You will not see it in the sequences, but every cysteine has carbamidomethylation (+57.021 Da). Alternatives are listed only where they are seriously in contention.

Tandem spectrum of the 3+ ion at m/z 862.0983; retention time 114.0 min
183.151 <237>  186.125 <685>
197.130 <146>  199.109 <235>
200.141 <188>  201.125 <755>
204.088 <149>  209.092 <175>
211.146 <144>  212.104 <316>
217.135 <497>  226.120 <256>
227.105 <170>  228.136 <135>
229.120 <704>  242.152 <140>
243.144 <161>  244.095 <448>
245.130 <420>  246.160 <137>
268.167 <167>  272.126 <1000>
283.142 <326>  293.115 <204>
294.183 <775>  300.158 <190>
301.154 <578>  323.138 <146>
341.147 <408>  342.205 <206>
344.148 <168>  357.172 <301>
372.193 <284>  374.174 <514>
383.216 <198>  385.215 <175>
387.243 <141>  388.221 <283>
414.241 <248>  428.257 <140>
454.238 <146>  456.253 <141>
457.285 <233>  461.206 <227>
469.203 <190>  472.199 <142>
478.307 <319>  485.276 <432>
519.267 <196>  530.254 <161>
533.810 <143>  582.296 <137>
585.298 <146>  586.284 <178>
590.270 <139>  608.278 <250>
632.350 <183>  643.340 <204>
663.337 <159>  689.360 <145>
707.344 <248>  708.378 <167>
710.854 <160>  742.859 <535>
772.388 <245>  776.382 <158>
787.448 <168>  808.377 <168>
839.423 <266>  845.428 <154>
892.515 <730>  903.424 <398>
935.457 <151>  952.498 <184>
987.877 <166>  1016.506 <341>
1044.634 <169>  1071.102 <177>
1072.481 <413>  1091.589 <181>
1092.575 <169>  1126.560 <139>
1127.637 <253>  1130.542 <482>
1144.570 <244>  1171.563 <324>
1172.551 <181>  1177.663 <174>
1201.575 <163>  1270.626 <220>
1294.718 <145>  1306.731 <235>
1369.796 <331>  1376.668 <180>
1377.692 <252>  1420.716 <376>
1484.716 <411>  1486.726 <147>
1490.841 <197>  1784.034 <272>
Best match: DLGHFMELEVVLAPEQTVEDGQK
Assignment confidence: 0.90
Formula: C113H178N28O39S
Calculated mass: 2583.2527 Da
Intensity explained: 14%
Protein match: Adenylate cyclase (692922, Q2F5T9)
Protein positions: 124-146
Measured neutral mass: 2583.273 Da
Order not fixed by the main ion series: D1-L2, G3-H4, F5-E9, P14-Q16, T17-K23
Matched peaks: 201.13 -> a2, 212.10 -> b4^2, 229.12 -> b2, 586.28 -> b10^2, 776.38 -> y7, 1072.48 -> b9, 1130.54 -> y10, 1171.56 -> b10, 1201.58 -> y11, 1270.63 -> b11

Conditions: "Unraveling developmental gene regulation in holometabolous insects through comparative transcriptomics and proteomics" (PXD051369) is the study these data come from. Sample origin: Bombyx mori. Recorded for this sample: material: whole animal; time: egg, freshly laid (white); stage: egg. The peptides come from proteins digested with trypsin. Data were collected with HCD fragmentation on Orbitrap Exploris 480.